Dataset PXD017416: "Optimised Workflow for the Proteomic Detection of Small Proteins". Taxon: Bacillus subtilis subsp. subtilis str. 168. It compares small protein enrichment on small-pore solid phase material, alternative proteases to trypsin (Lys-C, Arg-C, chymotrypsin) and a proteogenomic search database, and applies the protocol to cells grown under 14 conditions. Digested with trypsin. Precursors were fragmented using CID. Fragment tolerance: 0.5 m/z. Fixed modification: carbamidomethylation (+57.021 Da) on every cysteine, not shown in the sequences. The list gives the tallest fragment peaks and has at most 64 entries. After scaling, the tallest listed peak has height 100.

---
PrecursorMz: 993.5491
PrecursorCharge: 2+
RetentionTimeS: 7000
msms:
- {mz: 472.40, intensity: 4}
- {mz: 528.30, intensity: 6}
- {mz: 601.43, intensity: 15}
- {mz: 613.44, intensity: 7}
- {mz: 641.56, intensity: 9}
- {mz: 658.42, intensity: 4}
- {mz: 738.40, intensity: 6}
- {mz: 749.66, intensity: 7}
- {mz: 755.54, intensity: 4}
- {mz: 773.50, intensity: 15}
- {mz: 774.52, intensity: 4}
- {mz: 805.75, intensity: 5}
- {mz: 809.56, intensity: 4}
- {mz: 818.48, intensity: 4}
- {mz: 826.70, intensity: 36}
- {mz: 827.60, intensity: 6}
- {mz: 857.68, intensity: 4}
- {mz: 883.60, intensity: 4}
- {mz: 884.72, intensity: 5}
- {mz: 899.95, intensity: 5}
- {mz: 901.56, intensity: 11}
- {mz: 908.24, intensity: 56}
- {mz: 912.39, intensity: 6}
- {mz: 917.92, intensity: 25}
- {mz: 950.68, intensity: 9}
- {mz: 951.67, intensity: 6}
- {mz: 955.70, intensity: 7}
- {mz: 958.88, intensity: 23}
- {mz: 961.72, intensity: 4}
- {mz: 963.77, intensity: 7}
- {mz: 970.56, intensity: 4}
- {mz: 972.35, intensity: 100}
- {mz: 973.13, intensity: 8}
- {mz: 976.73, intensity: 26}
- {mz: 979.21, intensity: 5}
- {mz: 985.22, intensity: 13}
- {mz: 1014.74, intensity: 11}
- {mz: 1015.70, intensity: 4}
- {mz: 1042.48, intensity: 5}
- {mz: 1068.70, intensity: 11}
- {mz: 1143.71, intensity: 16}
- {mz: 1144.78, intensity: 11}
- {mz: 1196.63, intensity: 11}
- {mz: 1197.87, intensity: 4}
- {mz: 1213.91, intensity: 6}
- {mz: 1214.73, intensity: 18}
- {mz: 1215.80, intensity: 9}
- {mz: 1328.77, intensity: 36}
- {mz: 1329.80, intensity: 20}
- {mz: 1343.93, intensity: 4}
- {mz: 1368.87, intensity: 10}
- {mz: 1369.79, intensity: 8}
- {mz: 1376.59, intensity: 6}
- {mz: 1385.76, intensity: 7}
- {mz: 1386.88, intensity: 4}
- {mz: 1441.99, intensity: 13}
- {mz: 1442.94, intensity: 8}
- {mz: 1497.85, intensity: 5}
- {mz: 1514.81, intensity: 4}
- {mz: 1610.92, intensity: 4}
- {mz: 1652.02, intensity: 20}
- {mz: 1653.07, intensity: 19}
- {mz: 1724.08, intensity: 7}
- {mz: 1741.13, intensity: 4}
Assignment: (carb)-KYPLLNAEIQGDELIVK (very likely, 85%)
Molecular formula: C90H148N22O28
Bond coverage: 11 of 16
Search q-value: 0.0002
Protein: Dihydrolipoyllysine-residue succinyltransferase component of 2-oxoglutarate dehydrogenase complex (odhB, P16263)
Residues: 259-275
Species: Bacillus subtilis
Observed mass: 1985.084 Da
Order not shown by the fragments: P3-L4, G11-D12, L14-K17
Marked peaks:
  472.40 y_4
  528.30 b_4-NH3
  601.43 y_5
  641.56 b_5-NH3
  658.42 b_5
  773.50 y_7
  774.52 y_7 M+1
  826.70 y_15++
  883.60 y_8-H2O
  901.56 y_8
  908.24 y_16++
  1014.74 y_9
  1015.70 y_9 M+1
  1068.70 b_9-NH3
  1143.71 y_10
  1144.78 y_10 M+1
  1196.63 b_10-NH3 or y_11-H2O
  1214.73 y_11
  1215.80 y_11 M+1
  1328.77 y_12
  1329.80 y_12 M+1
  1368.87 b_12-NH3
  1369.79 b_12-NH3 M+1
  1385.76 b_12
  1386.88 b_12 M+1
  1441.99 y_13
  1442.94 y_13 M+1
  1497.85 b_13-NH3
  1514.81 b_13
  1610.92 b_14-NH3
  1652.02 y_15
  1653.07 y_15 M+1
  1724.08 b_15-NH3